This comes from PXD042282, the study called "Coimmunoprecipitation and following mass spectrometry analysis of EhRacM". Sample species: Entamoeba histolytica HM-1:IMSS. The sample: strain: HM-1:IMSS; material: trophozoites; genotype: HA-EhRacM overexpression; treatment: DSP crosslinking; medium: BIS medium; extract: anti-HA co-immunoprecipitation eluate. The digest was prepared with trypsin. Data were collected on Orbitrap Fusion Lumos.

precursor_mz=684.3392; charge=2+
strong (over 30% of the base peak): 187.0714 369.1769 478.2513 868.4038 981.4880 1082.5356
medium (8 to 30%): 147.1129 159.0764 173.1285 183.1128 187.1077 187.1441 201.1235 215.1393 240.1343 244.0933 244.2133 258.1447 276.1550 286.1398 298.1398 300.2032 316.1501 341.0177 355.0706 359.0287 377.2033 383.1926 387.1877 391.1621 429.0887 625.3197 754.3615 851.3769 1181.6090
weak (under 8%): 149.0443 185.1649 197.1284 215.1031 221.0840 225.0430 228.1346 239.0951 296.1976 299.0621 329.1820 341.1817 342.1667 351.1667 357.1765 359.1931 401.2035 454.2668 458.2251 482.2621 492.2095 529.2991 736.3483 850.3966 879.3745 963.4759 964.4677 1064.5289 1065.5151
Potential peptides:
- ADVTLNEFTTEK (confidence 0.99)
Precursor mass error: +1.6 ppm; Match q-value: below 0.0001; Protein match: Dipeptidyl-peptidase, putative (EHI_182720, C4LV53); Location: 306-317; Species: Entamoeba histolytica
What each peak is: y1 (147.1129) | a2 (159.0764) | internal VT-CO (173.1285) | internal VT-H2O (183.1128) | b2 (187.0714) | internal DV-CO (187.1077) | internal TL-CO (187.1441) | internal TL-H2O (197.1284) | internal VT (201.1235) | internal DV (215.1031) | internal TL (215.1393) | internal LN (228.1346) | internal NE (244.0933) | a3 (258.1447) | y2 (276.1550) | b3 (286.1398) | internal DVT-H2O (298.1398) | internal DVT (316.1501) | internal TLN (329.1820) | internal LNE (357.1765) | y3-H2O (359.1931) | b4-H2O (369.1769) | y3 (377.2033) | b4 (387.1877) | internal NEF (391.1621) | internal TLNE (458.2251) | y4 (478.2513) | b5-H2O (482.2621) | internal NEFT (492.2095) | y5 (625.3197) | y6-H2O (736.3483) | y6 (754.3615) | y7-H2O (850.3966) | y7-NH3 (851.3769) | y7 (868.4038) | y8-H2O (963.4759) | y8-NH3 (964.4677) | y8 (981.4880) | y9-H2O (1064.5289) | y9-NH3 (1065.5151) | y9 (1082.5356) | y10 (1181.6090)